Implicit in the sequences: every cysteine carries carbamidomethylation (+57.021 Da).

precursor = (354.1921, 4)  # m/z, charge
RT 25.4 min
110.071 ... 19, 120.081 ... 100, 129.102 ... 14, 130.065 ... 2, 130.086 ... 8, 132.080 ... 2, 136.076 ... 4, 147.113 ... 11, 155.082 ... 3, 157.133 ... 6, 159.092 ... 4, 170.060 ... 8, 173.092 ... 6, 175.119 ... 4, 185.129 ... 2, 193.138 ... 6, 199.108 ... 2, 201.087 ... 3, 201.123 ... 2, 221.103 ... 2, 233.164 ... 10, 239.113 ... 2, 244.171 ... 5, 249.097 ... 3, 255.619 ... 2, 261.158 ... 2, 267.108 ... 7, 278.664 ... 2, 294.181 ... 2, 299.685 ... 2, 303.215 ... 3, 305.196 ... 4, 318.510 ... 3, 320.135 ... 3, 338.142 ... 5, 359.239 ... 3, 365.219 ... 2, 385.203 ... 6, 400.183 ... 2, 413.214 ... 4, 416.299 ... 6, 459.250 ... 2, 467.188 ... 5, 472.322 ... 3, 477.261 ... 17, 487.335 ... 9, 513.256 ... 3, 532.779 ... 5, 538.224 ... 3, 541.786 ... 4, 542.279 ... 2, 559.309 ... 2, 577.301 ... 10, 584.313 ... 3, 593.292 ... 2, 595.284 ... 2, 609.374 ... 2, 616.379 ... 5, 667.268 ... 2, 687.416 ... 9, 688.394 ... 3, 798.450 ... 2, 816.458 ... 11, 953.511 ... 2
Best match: FLAEHEAEALRK, very strong, 99%
Modified residues: none
Formula: C63H100N18O19
Calculated monoisotopic mass: 1412.7412 Da
Error: -1.4 ppm
Matched intensity: 76%
Backbone bonds with an ion: 10 of 11
Precursor neutral mass: 1412.739 Da
Order not fixed by the main ion series: F1-L2
Explained peaks:
imm H	110.071
imm F	120.081
y1-H2O	129.102
y1-NH3	130.086
y1	147.113
internal LA-CO	157.133
internal AE-CO	173.092
internal LA	185.129
internal AE	201.087
a2	233.164
internal EH-CO	239.113
y4++	244.171
internal EH-H2O	249.097
b2	261.158
internal EH	267.108
y5-H2O++	299.685
y2	303.215
y8+++	318.510
y10+++	385.203
y3	416.299
internal AEHE	467.188
y8++	477.261
y4	487.335
y9-H2O++	532.779
y9++	541.786
y10++	577.301
y5	616.379
y6	687.416
y7-H2O	798.450
y7	816.458
y8	953.511

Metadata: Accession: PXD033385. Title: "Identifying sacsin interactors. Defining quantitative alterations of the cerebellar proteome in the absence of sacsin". Organisms in this study: Homo sapiens and Mus musculus. Conditions of this sample: strain: C57BL/6; material: cerebellum; genotype: wild type; extract: whole tissue lysate (8 M urea); method: Orbitrap Exploris 480. Enzyme: trypsin. Precursor fragmentation: HCD.